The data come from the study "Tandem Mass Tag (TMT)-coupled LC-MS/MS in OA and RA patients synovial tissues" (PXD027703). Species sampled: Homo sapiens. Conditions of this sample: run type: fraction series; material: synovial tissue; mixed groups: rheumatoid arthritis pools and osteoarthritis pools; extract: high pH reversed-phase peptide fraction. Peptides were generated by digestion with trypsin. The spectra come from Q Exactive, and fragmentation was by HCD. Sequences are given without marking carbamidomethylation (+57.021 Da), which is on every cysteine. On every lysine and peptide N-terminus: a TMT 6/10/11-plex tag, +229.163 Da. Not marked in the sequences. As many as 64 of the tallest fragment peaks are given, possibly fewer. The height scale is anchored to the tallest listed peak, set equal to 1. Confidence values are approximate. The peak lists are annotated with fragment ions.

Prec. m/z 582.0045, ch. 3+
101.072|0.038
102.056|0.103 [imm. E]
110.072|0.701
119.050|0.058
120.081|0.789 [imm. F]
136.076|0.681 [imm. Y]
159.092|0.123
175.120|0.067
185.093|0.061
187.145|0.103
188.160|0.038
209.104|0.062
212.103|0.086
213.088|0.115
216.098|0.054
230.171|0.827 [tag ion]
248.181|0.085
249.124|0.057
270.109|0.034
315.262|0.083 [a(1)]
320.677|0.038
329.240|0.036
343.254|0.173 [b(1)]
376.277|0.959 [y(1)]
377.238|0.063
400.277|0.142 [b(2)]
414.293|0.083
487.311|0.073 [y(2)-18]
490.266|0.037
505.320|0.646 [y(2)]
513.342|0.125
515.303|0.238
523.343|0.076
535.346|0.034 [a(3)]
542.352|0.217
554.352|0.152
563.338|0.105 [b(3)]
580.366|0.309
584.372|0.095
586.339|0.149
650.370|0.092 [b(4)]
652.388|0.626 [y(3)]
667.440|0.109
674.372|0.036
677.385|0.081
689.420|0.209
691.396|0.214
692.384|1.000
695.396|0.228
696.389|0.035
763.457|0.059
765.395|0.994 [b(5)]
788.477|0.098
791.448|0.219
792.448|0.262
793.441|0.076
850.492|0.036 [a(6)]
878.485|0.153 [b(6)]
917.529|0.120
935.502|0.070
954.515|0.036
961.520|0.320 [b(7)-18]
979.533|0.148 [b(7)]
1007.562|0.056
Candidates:
  LGYSDITIFEK (99%)
Modified residues: only the fixed ones; Formula: C76[13C]8H132N14[15N]2O23; Monoisotopic mass: 1742.9860 Da; Precursor error: +3.2 ppm; Cleavages seen: 10 of 10; Organism: Homo sapiens; Neutral mass: 1742.992 Da
Apparently also in the isolation window: LAQFVEHWEK (3+, m/z 582.33): b(2) (414.293); b(3) (542.352); b(4) (689.420); y(3) (691.396); b(6) (917.529)